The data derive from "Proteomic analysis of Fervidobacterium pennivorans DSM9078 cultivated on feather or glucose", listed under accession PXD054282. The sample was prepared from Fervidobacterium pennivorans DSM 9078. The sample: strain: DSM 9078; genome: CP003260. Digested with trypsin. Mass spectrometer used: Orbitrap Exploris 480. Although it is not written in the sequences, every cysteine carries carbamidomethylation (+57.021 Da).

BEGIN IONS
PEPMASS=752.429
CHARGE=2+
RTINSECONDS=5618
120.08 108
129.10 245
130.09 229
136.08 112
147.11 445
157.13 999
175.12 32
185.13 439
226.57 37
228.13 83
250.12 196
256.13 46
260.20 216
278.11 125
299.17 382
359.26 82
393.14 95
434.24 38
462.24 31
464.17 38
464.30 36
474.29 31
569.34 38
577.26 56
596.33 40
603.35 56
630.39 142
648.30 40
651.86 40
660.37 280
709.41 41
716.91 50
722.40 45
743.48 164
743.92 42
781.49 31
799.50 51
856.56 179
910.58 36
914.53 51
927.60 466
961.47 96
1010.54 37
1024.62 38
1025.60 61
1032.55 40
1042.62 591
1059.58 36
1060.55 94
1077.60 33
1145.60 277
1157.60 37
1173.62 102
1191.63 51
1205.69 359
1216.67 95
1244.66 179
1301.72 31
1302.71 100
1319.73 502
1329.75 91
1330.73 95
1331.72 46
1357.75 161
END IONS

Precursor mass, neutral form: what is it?
1502.843 Da, found by subtracting 1.00728 from the m/z and multiplying the difference by 2.

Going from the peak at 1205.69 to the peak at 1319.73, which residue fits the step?
Gap: 114.04 | Match: asparagine (N) | Residue mass: 114.04

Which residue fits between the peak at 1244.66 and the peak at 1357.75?
Spacing 113.09 -> leucine or isoleucine (L/I), residue mass 113.08.

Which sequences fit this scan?
* AINYDALIRDVLK (0.99)

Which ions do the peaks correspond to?
mz,ion
129.10,y1-H2O
130.09,y1-NH3
136.08,Y immonium
147.11,y1
157.13,a2
185.13,b2
228.13,int(IN)
250.12,int(NY-CO)
260.20,y2
278.11,int(NY)
299.17,b3
359.26,y3
393.14,int(NYD)
434.24,a4
462.24,b4
464.17,int(NYDA)
464.30,y8++
474.29,y4
577.26,b5
630.39,y5
648.30,b6
651.86,y11-NH3++
660.37,y11++
716.91,y12++
743.48,y6
743.92,precursor-NH3++
856.56,y7
927.60,y8
1024.62,y9-H2O
1025.60,y9-NH3
1042.62,y9
1145.60,b10
1205.69,y10
1216.67,a11
1244.66,b11
1301.72,y11-H2O
1302.71,y11-NH3
1319.73,y11
1329.75,a12
1357.75,b12

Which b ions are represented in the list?
b2, b3, b4, b5, b6, b10, b11 and b12.

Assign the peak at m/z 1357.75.
Identity of m/z 1357.75: b12 - the first 12 residues (AINYDALIRDVL), charge 1+.